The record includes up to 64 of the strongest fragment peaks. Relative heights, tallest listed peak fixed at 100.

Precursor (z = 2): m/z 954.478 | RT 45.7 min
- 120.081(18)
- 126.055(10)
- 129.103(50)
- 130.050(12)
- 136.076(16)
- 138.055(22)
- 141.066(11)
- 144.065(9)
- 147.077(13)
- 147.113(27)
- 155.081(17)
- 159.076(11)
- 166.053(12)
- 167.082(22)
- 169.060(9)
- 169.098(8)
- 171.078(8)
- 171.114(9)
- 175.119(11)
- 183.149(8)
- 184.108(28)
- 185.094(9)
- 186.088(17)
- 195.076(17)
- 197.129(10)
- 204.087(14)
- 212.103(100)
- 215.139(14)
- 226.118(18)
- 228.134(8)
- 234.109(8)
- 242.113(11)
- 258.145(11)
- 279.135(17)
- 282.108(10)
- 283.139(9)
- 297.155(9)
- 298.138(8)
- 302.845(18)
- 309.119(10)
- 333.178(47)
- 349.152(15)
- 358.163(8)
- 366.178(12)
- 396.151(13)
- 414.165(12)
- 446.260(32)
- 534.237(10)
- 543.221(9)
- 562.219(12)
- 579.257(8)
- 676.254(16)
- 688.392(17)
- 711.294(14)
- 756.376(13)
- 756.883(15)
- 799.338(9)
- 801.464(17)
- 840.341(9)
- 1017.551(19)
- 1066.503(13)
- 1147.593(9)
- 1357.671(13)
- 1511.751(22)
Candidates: {"ANPNPGPNETDIEIIGEK": "highly likely"}
Modifications: none
Calculated monoisotopic mass: 1906.9272 Da
Cleavages seen: 10 of 17
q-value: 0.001
Measured neutral mass: 1906.941 Da
Peptide ends: one end was not made by the enzyme
Order not fixed by the main ion series: A1-N2, P5-G6, P7-E9, T10-D11, E13-I14, G16-E17
Labelled peaks:
129.103,y(1)-H2O
147.113,y(1)
169.060,b(2)-NH3
186.088,b(2)
258.145,y(2)-H2O
283.139,b(3)
333.178,y(3)
358.163,internal DIE
366.178,internal PNPG
446.260,y(4)
534.237,b(6)-NH3
688.392,y(6)
756.376,y(14)²⁺
756.883,y(14)²⁺ isotope
801.464,y(7)
1017.551,y(9)
1357.671,y(12)
1511.751,y(14)

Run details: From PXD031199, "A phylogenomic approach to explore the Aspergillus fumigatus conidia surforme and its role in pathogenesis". Experimental condition: material: conidial surface peptides (trypsin shaving); medium: potato dextrose agar. The protease used was trypsin. The experiment used Q Exactive HF as its mass spectrometer.